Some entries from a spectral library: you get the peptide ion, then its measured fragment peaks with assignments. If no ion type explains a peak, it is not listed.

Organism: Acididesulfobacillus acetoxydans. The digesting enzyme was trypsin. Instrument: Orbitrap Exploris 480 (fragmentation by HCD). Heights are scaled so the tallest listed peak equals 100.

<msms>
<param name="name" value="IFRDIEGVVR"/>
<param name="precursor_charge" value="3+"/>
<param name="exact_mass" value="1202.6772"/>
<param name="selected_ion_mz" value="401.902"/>
<ions>
<ion Mz="102.056" intensity="8" label="immonium E"/>
<ion Mz="120.082" intensity="13" label="immonium F"/>
<ion Mz="175.120" intensity="46" label="y1"/>
<ion Mz="257.163" intensity="7" label="y2-NH3"/>
<ion Mz="274.188" intensity="11" label="y2"/>
<ion Mz="430.280" intensity="42" label="y4"/>
<ion Mz="472.272" intensity="13" label="y8 2+"/>
<ion Mz="532.289" intensity="23" label="b4"/>
<ion Mz="536.802" intensity="15" label="y9-H2O 2+"/>
<ion Mz="545.806" intensity="100" label="y9 2+"/>
<ion Mz="559.326" intensity="22" label="y5"/>
<ion Mz="645.378" intensity="8" label="b5"/>
</ions>
</msms>
Chance of being right: 0.99

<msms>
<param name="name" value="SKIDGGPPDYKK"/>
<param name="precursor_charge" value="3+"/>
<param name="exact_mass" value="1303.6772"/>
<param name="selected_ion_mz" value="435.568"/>
<ions>
<ion Mz="129.103" intensity="72" label="y1-H2O"/>
<ion Mz="130.087" intensity="5" label="y1-NH3"/>
<ion Mz="147.113" intensity="8" label="y1"/>
<ion Mz="198.125" intensity="4" label="b2-H2O"/>
<ion Mz="213.088" intensity="9" label="PD internal"/>
<ion Mz="216.135" intensity="15" label="b2"/>
<ion Mz="219.640" intensity="7" label="y3 2+"/>
<ion Mz="229.118" intensity="6" label="ID internal"/>
<ion Mz="275.209" intensity="9" label="y2"/>
<ion Mz="292.168" intensity="11" label="YK internal"/>
<ion Mz="311.211" intensity="3" label="b3-H2O"/>
<ion Mz="325.680" intensity="4" label="y5 2+"/>
<ion Mz="343.163" intensity="5" label="IDGG internal"/>
<ion Mz="374.207" intensity="22" label="y6 2+"/>
<ion Mz="376.153" intensity="13" label="PDY internal"/>
<ion Mz="402.717" intensity="3" label="y7 2+"/>
<ion Mz="431.226" intensity="6" label="y8 2+"/>
<ion Mz="438.274" intensity="23" label="y3"/>
<ion Mz="444.249" intensity="4" label="b4"/>
<ion Mz="488.743" intensity="13" label="y9 2+"/>
<ion Mz="504.246" intensity="11" label="PDYK internal"/>
<ion Mz="540.281" intensity="10" label="b6-H2O"/>
<ion Mz="545.287" intensity="8" label="y10 2+"/>
<ion Mz="553.301" intensity="14" label="y4"/>
<ion Mz="558.291" intensity="81" label="b6"/>
<ion Mz="601.302" intensity="5" label="PPDYK internal"/>
<ion Mz="632.339" intensity="7" label="y5-H2O"/>
<ion Mz="650.353" intensity="100" label="y5"/>
<ion Mz="655.347" intensity="3" label="b7"/>
<ion Mz="747.406" intensity="11" label="y6"/>
<ion Mz="861.453" intensity="8" label="y8"/>
<ion Mz="976.480" intensity="12" label="y9"/>
</ions>
</msms>
Chance of being right: 0.99